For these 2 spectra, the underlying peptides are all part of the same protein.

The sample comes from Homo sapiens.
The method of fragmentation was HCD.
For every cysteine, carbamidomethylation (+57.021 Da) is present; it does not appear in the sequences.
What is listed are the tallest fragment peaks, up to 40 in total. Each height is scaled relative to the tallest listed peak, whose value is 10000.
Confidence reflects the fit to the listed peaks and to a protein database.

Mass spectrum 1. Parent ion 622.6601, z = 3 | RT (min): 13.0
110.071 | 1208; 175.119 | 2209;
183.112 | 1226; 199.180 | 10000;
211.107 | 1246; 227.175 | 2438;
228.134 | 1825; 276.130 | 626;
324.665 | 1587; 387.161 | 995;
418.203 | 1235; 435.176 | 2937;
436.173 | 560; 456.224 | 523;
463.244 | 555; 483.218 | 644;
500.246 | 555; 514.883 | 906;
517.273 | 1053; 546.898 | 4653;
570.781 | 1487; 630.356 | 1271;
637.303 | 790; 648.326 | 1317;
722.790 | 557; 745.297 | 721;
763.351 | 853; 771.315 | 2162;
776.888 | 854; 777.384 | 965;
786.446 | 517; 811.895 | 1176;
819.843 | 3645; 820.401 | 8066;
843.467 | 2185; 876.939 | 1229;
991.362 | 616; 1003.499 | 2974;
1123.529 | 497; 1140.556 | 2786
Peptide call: LLSGNQLHCGGVLVNER
Confidence: very strong
Peaks accounted for: 199.180 is a2, 820.401 is y15++, 1003.499 is y9, 1140.556 is y10, 227.175 is b2, 175.119 is y1, 843.467 is y8, 570.781 is y10++, 630.356 is y5, 418.203 is y3, 876.939 is y16++, 110.071 is imm H, 517.273 is y4, 387.161 is internal SGNQ, 777.384 is y14++ isotope, 776.888 is y14++, 500.246 is y4-NH3, 786.446 is y7, 1123.529 is y10-NH3

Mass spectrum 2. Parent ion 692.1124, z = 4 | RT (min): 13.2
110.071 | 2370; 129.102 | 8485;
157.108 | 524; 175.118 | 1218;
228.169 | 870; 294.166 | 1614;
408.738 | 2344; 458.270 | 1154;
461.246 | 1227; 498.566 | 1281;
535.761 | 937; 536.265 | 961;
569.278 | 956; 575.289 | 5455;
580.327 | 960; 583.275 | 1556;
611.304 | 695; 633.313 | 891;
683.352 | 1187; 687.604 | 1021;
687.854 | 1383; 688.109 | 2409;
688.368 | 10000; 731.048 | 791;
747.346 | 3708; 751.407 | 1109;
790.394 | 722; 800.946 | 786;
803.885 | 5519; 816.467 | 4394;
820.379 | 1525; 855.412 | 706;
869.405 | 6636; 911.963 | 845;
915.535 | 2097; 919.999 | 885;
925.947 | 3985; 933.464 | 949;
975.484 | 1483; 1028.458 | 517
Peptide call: RHPGYSTQTHVNDLMLVKLNSQAR
Confidence: very strong
Peaks accounted for: 688.368 is y6, 869.405 is b15++, 803.885 is b14++, 575.289 is y5, 816.467 is y7, 925.947 is b16++, 747.346 is b13++, 688.109 is parent-NH3++++ isotope, 110.071 is imm H, 408.738 is y7++, 915.535 is y8, 294.166 is b2, 583.275 is b10++, 975.484 is b17++, 687.854 is parent-NH3++++, 498.566 is b13+++, 461.246 is y4, 175.118 is y1, 458.270 is y8++, 751.407 is y13++, 687.604 is parent-H2O++++, 536.265 is b14+++, 580.327 is y10++, 919.999 is y16++, 228.169 is internal VK, 731.048 is b19+++, 800.946 is y14++, 611.304 is b5, 157.108 is y1-H2O

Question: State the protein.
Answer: Kallikrein-7 (KLK7, P49862).

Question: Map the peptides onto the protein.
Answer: LLSGNQLHCGGVLVNER (47-63), RHPGYSTQTHVNDLMLVKLNSQAR (100-123).

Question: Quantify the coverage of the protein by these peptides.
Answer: covered=41; length=253 residues; coverage=16%